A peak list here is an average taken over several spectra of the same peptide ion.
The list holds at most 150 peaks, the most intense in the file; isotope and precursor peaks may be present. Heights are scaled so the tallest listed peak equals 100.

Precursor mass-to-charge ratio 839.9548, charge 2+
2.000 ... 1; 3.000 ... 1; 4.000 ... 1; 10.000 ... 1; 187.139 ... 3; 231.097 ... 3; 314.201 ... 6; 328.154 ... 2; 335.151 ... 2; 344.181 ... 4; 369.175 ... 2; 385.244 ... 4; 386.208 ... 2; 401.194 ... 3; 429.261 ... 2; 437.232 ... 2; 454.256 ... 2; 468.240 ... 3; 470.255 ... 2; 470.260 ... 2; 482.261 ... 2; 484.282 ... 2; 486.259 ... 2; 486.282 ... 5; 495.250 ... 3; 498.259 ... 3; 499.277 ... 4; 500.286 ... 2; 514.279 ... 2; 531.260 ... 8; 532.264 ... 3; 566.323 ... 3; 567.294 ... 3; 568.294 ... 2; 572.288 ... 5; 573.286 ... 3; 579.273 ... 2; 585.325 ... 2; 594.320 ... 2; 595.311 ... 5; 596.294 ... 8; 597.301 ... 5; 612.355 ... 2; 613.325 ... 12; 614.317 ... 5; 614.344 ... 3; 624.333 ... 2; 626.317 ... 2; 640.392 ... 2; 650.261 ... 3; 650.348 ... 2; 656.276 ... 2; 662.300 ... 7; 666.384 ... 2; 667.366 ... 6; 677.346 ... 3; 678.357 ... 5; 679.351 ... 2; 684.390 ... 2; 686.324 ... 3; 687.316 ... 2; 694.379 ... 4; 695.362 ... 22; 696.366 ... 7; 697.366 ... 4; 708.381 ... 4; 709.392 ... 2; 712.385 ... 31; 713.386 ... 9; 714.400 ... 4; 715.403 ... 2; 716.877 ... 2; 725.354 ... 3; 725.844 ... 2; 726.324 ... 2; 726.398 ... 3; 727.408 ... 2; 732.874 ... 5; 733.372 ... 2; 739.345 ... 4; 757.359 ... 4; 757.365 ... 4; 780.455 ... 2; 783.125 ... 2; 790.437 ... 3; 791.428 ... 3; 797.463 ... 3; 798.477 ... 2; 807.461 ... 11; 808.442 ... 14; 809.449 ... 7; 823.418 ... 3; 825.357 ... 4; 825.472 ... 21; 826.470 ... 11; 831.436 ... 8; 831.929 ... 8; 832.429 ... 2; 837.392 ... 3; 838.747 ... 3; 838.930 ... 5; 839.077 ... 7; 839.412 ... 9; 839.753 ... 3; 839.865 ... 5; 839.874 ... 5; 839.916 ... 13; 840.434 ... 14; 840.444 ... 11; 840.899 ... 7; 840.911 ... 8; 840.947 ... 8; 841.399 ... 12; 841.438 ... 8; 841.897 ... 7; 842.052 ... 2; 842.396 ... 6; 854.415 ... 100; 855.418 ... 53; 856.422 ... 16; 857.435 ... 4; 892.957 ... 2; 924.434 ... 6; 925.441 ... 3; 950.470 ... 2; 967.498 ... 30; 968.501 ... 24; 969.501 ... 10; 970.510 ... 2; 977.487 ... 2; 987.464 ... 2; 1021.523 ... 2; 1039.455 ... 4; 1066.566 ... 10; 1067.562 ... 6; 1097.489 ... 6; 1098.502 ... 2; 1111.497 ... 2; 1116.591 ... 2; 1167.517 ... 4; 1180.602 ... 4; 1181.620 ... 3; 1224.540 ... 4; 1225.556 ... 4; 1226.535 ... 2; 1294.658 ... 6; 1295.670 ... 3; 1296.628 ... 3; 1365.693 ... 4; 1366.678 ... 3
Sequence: TLVANNVIPANWRPN
Estimated probability: 0.99
Could also be: none close
Chemical formula: C75H119N23O21
Backbone bonds with an ion: 11 of 14
Matched peaks: y7 at 854.415, y7 13C at 855.418, b7 at 712.385, y8 at 967.498, y8 13C at 968.501, b7-17 at 695.362, b8 at 825.472, y7 13C2 at 856.422, b8-17 at 808.442, b6 at 613.325, b8 13C at 826.470, b8-18 at 807.461, y9 at 1066.566, y8 13C2 at 969.501, b7 13C at 713.386, b6-17 at 596.294, p-17^2 at 831.436, p-17^2 13C at 831.929, b8-17 13C at 809.449, b7-17 13C at 696.366, b3 at 314.201, y11 at 1294.658, y9 13C at 1067.562, y4 at 572.288, b6-18 at 595.311, b6-17 13C at 597.301, y13^2 at 732.874, y12 at 1365.693, y6 at 757.365, b7-18 at 694.379, y7 13C3 at 857.435, y10 at 1180.602, b7-17 13C2 at 697.366, b4 at 385.244, b7 13C2 at 714.400, b5 at 499.277, y12 13C at 1366.678, y5 at 686.324, a2 at 187.139, y7-17 at 837.392, y4 13C at 573.286, y10 13C at 1181.620, y11 13C at 1295.670, a7 at 684.390, p-17^2 13C2 at 832.429, b5 13C at 500.286, y8-17 at 950.470, a6 at 585.325, y8 13C3 at 970.510, y3 at 386.208, b7 13C3 at 715.403, y13^2 13C at 733.372, y5 13C at 687.316, y3-17 at 369.175, b5-17 at 482.261, b13-17^2 at 716.877, int(NNV) at 328.154

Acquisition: The biological material was derived from Zea mays. The data were collected using CID fragmentation.